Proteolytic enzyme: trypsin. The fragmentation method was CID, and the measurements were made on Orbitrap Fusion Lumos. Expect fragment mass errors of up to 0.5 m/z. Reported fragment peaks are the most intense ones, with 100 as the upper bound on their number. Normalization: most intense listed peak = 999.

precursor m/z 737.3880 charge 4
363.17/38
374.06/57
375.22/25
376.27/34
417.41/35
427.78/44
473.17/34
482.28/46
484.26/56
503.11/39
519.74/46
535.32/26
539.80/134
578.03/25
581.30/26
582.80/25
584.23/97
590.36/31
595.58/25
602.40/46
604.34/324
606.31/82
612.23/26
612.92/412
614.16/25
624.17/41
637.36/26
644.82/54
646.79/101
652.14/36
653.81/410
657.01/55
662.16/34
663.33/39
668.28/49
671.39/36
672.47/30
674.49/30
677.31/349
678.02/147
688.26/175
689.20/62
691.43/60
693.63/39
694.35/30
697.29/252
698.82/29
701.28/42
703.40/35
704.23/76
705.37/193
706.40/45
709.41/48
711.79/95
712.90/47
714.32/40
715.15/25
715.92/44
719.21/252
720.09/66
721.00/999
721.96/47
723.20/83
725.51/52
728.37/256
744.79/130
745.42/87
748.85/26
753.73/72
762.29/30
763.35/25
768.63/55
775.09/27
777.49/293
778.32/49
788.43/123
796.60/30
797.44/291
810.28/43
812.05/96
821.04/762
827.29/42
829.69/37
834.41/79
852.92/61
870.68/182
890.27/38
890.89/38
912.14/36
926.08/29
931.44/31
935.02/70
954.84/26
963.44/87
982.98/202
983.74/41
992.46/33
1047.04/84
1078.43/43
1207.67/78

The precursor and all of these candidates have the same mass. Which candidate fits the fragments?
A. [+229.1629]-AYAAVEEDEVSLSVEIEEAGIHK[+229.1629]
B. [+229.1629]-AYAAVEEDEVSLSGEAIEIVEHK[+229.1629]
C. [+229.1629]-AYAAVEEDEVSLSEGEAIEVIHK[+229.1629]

Candidate C: [+229.1629]-AYAAVEEDEVSLSEGEAIEVIHK[+229.1629]. The counts of b and y ions that match are 17 for A, 20 for B and 24 for C.

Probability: 0.99
Explained peaks: 376.27 (y1); 535.32 (b3); 539.80 (b8(2+)); 604.34 (b9(2+)); 606.31 (b4); 612.92 (y9(2+)); 653.81 (b10(2+)); 697.29 (b11(2+)); 705.37 (b5); 706.40 (b5 M+1); 721.00 (y11(2+)); 725.51 (y4); 744.79 (b12-18(2+)); 777.49 (y12(2+)); 788.43 (b13-18(2+)); 797.44 (b13(2+)); 812.05 (y13-18(2+)); 821.04 (y13(2+)); 834.41 (b6); 870.68 (y14(2+)); 963.44 (b7); 1047.04 (b18(2+)); 1078.43 (b8)